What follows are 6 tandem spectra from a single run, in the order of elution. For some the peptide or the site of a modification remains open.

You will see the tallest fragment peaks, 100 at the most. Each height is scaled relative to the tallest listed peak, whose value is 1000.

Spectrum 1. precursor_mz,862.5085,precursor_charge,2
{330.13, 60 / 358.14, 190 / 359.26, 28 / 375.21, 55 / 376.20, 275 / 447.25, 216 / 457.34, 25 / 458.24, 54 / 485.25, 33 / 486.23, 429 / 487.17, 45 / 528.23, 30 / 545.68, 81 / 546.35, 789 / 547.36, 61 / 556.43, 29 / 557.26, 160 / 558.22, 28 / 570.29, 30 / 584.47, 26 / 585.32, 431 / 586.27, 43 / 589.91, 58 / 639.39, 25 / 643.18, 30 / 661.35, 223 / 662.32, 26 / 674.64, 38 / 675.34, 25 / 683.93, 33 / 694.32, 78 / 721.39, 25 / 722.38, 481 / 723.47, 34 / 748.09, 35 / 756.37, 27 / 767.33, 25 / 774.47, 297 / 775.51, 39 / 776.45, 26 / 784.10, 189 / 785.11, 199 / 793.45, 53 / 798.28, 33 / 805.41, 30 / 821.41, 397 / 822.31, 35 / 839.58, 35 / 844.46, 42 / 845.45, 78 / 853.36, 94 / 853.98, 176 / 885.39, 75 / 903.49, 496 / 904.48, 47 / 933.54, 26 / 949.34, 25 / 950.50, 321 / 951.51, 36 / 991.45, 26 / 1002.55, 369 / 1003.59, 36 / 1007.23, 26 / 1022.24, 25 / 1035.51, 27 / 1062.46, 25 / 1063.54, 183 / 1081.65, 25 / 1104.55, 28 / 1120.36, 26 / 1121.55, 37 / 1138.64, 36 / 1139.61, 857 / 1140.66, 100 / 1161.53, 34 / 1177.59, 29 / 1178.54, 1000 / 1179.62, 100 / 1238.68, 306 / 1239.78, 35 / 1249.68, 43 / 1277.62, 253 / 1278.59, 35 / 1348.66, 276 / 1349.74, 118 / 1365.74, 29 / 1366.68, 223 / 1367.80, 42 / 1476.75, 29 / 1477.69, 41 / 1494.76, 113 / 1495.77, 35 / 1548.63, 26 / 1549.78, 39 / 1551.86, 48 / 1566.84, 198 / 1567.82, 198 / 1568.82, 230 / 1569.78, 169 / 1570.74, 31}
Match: [+229.1629]-QQVHVELDVAK[+229.1629] (firm)
Molecular formula: C71[13C]8H132N18[15N]2O22
Theoretical neutral mass: 1723.0034 Da
Explained intensity: 76%
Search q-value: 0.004
Source protein: Glial fibrillary acidic protein (GFAP, P14136)
Protein's organism: Homo sapiens
Measured neutral mass: 1723.002 Da
Assignments:
mz,ion
376.20,y1
447.25,y2
546.35,y3
661.35,y4
774.47,y5
903.49,y6
1002.55,y7
1139.61,y8
570.29,y8²⁺
1238.68,y9
1366.68,y10
683.93,y10²⁺
358.14,b1
486.23,b2
585.32,b3
722.38,b4
821.41,b5
950.50,b6
1063.54,b7
1178.54,b8
1277.62,b9
1348.66,b10
528.23,y3-H2O
756.37,y5-H2O
885.39,y6-H2O
1121.55,y8-H2O
933.54,b6-NH3
1161.53,b8-NH3
330.13,a1
458.24,a2
557.26,a3
694.32,a4
793.45,a5
1035.51,a7
1249.68,a9
853.36,parent-H2O²⁺
487.17,b2 13C
547.36,y3 13C
586.27,b3 13C
662.32,y4 13C
723.47,b4 13C
775.51,y5 13C
822.31,b5 13C
904.48,y6 13C
951.51,b6 13C
1003.59,y7 13C
1140.66,y8 13C
1179.62,b8 13C
1239.78,y9 13C
1278.59,b9 13C
1367.80,y10 13C

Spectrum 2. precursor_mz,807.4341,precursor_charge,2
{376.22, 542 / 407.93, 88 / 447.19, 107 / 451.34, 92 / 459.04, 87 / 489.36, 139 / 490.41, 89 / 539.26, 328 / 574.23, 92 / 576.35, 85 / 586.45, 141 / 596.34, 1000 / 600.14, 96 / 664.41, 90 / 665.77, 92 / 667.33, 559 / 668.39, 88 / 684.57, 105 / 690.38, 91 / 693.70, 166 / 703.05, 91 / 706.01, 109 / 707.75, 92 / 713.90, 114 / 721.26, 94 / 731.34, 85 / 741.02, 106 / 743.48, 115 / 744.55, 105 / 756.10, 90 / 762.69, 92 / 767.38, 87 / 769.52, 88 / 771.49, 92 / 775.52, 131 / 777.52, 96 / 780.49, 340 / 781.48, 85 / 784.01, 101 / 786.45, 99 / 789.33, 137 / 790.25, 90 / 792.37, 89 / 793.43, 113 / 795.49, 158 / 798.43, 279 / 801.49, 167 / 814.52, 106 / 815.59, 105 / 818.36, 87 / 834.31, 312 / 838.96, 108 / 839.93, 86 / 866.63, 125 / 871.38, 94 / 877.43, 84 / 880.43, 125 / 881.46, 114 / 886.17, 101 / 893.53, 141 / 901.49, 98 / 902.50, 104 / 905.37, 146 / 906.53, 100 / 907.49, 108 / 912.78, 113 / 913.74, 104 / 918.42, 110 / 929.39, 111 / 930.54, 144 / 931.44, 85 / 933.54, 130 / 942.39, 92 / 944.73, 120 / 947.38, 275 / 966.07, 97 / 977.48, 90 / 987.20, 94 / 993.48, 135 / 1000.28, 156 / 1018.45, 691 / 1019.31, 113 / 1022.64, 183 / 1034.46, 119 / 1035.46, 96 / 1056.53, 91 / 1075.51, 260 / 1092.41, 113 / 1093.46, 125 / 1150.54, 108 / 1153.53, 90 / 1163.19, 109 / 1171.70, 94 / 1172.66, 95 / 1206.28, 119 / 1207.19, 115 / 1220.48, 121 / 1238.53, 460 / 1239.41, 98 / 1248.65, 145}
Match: IFDSEEILAGYK[+229.1629] (firm)
Molecular formula: C72[13C]4H117N14[15N]O23
Theoretical neutral mass: 1612.8551 Da
Explained intensity: 41%
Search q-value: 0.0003
Source protein: Asparagine--tRNA ligase, cytoplasmic (NARS1, O43776)
Protein's organism: Homo sapiens
Measured neutral mass: 1612.854 Da
Assignments:
mz,ion
376.22,y1
539.26,y2
596.34,y3
667.33,y4
780.49,y5
893.53,y6
1022.64,y7
721.26,b6
834.31,b7
947.38,b8
1018.45,b9
1075.51,b10
574.23,b5-H2O
929.39,b8-H2O
1220.48,b11-H2O
1238.53,y9 or b11
798.43,parent-H2O²⁺
668.39,y4 13C
781.48,y5 13C
1019.31,b9 13C

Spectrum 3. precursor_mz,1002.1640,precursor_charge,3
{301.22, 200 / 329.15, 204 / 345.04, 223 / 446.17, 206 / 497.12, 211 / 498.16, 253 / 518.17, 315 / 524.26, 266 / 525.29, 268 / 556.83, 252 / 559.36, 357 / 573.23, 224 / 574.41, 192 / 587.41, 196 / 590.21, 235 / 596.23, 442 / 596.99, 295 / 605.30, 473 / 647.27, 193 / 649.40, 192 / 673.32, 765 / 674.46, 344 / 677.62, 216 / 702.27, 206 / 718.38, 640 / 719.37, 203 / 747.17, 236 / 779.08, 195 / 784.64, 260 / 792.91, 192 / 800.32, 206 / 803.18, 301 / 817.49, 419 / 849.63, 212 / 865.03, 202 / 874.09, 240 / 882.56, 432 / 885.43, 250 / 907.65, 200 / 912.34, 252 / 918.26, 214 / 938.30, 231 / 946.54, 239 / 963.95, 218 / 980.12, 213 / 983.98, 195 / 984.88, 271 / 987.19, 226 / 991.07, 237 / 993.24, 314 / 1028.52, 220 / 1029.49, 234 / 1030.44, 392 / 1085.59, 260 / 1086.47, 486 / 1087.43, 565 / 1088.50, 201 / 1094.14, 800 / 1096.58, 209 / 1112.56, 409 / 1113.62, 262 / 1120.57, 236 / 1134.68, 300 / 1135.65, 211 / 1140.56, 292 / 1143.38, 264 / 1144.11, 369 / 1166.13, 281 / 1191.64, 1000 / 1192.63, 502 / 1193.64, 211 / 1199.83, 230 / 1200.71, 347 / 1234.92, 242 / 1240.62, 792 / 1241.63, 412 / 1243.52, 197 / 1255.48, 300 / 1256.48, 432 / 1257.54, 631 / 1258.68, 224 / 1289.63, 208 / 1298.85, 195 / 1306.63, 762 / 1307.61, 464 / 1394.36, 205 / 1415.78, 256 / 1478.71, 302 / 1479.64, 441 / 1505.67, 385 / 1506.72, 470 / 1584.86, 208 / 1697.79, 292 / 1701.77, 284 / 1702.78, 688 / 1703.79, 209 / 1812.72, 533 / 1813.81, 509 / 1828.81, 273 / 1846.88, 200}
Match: [+229.1629]-TDLNPDNLQGGDDLDPN[+0.9840]YVLSSRVR with an M+1 precursor (fair)
Measured neutral mass: 3003.470 Da (M+1 peak)
Assignments:
mz,ion
1191.64,y10
1306.63,y11
882.56,y16²⁺
1166.13,y21²⁺
446.17,b2
559.36,b3
673.32,b4
885.43,b6
1112.56,b8
1240.62,b9
792.91,b13²⁺
1697.79,b14
849.63,b14²⁺
1812.72,b15
1144.11,b19²⁺
1200.71,b20²⁺
1289.63,y11-NH3
1085.59,b18-H2O²⁺
946.54,y17²⁺ or b16-H2O²⁺
674.46,b4 13C
1113.62,b8 13C
1192.63,y10 13C
1241.63,b9 13C
1307.61,y11 13C
1813.81,b15 13C

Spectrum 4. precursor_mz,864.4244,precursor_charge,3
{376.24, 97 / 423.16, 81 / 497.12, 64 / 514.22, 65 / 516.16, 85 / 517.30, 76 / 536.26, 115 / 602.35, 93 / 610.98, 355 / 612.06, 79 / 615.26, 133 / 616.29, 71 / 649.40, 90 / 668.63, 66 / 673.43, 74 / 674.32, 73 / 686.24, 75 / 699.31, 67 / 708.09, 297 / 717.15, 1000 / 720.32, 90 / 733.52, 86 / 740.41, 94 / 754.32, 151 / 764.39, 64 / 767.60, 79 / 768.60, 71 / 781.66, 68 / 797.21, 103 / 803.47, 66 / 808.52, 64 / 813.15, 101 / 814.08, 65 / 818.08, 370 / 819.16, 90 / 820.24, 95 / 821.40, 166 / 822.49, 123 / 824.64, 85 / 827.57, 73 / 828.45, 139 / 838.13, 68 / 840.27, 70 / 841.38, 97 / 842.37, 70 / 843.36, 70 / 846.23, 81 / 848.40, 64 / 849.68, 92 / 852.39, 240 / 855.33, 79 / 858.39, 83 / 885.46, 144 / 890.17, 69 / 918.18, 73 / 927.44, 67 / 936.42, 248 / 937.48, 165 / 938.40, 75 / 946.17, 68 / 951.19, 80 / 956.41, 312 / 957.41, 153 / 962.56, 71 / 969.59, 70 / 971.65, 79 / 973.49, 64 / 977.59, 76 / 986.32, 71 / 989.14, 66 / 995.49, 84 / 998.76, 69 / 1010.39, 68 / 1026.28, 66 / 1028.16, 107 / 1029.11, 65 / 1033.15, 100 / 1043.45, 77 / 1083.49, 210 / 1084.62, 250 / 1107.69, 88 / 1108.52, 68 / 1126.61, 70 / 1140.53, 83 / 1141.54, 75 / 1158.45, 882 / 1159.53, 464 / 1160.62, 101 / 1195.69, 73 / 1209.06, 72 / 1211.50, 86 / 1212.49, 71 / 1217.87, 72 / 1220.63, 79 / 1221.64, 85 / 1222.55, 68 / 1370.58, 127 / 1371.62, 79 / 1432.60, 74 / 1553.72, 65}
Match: [+229.1629]-GLNTPEDSDPDHFDTAILFTR with an M+1 precursor (firm)
Molecular formula: C111[13C]4H173N28[15N]O39
Theoretical neutral mass: 2589.2550 Da
Explained intensity: 53%
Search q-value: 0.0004
Source protein: A disintegrin and metalloproteinase with thrombospondin motifs 4 (ADAMTS4, O75173)
Protein's organism: Homo sapiens
Measured neutral mass: 2590.251 Da (M+1 peak)
Assignments:
mz,ion
423.16,y3
536.26,y4
649.40,y5
720.32,y6
821.40,y7
936.42,y8
1083.49,y9
1220.63,y10
610.98,y10²⁺
1432.60,y12
717.15,y12²⁺
818.08,y14²⁺
514.22,b3
615.26,b4
841.38,b6
956.41,b7
1043.45,b8
1158.45,b9
1370.58,b11
754.32,b12²⁺
885.46,b14²⁺
1028.16,b17²⁺
1084.62,b18²⁺
803.47,y7-H2O
1140.53,b9-H2O
858.39,parent-H2O³⁺
616.29,b4 13C
937.48,y8 13C
957.41,b7 13C
1141.54,b9-H2O 13C
1159.53,b9 13C
1371.62,b11 13C

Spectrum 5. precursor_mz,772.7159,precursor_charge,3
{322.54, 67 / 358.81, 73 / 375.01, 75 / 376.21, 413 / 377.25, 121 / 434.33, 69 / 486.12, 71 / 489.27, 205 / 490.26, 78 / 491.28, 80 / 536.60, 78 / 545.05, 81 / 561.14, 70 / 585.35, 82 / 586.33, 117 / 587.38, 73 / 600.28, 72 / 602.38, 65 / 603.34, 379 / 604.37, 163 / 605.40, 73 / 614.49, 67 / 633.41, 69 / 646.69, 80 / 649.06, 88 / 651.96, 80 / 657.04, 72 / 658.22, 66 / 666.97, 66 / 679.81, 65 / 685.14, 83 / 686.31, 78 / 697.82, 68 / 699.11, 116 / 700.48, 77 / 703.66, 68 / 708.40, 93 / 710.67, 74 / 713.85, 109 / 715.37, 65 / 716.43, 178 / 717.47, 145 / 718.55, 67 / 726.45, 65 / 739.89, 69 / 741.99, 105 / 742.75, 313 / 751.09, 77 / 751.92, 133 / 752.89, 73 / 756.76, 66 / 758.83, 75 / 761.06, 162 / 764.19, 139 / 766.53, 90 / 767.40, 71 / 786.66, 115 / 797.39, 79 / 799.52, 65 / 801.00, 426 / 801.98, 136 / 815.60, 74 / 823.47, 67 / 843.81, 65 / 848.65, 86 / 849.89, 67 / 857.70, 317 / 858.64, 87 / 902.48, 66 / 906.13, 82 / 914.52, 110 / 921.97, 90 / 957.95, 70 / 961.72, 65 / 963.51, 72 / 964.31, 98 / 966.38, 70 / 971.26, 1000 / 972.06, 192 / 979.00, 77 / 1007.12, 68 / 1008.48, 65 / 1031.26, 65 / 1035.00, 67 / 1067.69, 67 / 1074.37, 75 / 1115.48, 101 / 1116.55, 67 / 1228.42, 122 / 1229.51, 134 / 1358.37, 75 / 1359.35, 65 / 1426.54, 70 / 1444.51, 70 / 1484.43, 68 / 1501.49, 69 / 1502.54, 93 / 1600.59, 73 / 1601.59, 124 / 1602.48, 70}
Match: [+229.1629]-AQAVSEDAGGNEGRAAEAEPR with an M+2 precursor (tentative)
Measured neutral mass: 2315.126 Da (M+2 peak)
Assignments:
mz,ion
1115.48,b10
1229.51,b11
679.81,b12²⁺
708.40,b13²⁺
786.66,b14²⁺
857.70,b16²⁺
921.97,b17²⁺
797.39,b6-H2O
848.65,b16-H2O²⁺
1116.55,b10 13C

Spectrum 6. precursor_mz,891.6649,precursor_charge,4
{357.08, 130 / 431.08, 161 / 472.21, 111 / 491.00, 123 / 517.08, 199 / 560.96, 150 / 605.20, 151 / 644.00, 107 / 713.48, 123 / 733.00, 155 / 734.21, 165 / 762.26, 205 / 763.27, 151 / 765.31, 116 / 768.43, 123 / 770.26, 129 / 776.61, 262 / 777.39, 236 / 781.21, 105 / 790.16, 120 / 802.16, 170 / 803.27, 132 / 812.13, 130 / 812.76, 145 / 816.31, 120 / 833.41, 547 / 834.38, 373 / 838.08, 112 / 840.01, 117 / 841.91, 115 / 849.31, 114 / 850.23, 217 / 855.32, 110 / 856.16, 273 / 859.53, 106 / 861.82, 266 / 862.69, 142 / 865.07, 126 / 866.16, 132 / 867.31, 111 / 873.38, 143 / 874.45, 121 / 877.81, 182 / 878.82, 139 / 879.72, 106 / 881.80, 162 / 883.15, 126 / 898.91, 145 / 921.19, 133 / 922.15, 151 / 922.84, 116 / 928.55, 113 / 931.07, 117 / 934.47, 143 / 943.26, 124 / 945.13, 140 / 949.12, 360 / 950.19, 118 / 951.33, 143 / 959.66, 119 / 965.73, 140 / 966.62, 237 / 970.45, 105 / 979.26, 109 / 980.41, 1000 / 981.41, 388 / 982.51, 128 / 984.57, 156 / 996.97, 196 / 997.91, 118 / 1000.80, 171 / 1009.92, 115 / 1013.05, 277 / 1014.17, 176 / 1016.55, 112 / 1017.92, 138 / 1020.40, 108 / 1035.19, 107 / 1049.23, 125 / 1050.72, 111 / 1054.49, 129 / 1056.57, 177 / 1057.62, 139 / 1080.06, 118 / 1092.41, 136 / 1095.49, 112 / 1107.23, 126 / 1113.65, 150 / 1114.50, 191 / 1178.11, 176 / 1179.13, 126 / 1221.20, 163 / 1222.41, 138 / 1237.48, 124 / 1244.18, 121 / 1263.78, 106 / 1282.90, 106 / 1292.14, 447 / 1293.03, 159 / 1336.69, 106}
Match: [+229.1629]-EFVEVFPMQDSGADGTAPAFDSTTANMNLDR with an M+1 precursor (firm)
Molecular formula: C150[13C]4H233N38[15N]O54S2
Theoretical neutral mass: 3561.6231 Da
Explained intensity: 30%
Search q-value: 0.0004
Source protein: Inositol 1,4,5-trisphosphate-gated calcium channel ITPR3 (ITPR3, Q14573)
Protein's organism: Homo sapiens
Measured neutral mass: 3562.630 Da (M+1 peak)
Assignments:
mz,ion
517.08,y4
762.26,y6
934.47,y8
1237.48,y11
949.12,y18²⁺
984.57,y19²⁺
1013.05,y20²⁺
1056.57,y21²⁺
1178.11,y23²⁺
1292.14,y25²⁺
605.20,b3
734.21,b4
980.41,b6
1336.69,b9
970.45,b16²⁺
1054.49,b18²⁺
1221.20,b21²⁺
833.41,y7 or b5
981.41,b6 13C

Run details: The sample material stems from Homo sapiens. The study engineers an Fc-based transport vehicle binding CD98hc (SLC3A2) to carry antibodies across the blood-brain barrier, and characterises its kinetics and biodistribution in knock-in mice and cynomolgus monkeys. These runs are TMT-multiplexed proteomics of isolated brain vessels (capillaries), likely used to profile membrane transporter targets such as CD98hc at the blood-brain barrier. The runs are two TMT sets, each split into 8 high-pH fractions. Peptides were produced with trypsin as the protease. Spectra from Orbitrap Fusion, fragmentation method CID. The fragment scans are low resolution (about ±0.5 m/z).